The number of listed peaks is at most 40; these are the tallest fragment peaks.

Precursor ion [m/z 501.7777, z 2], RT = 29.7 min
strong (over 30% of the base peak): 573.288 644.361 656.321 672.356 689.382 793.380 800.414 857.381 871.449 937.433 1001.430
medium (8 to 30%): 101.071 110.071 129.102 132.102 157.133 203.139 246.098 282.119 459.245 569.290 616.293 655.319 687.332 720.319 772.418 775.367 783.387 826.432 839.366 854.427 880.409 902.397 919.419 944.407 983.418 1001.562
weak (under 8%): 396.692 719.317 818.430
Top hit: ALHHNVQAL (prob. 0.99)
PTMs: none
Formula: C44H71N15O12
Theoretical neutral mass: 1001.5407 Da
Error: +0.2 ppm
Intensity explained: 48%
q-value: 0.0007
Source protein: GTP-binding protein RAD (RRAD, P55042)
Neutral mass: 1001.541 Da
What each peak is: 101.071 is imm(Q), 110.071 is imm(H), 132.102 is y1, 157.133 is a2, 203.139 is y2, 459.245 is b4, 573.288 is b5, 644.361 is a6, 672.356 is b6, 772.418 is a7, 783.387 is b7-NH3, 800.414 is b7, 818.430 is y7, 854.427 is b8-NH3, 871.449 is b8

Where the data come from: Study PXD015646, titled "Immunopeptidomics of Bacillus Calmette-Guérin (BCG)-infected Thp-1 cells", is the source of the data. Sample conditions: organism: Homo sapiens infected with Mycobacterium bovis BCG; strain: THP-1; material: macrophage-like cells (PMA-differentiated); treatment: infection with BCG-GFP; extract: HLA class I-bound peptides (W6/32 immunoprecipitation); fraction: pooled odd HPLC fractions. No protease step here; the peptides were measured undigested. Recorded on Orbitrap Fusion Lumos.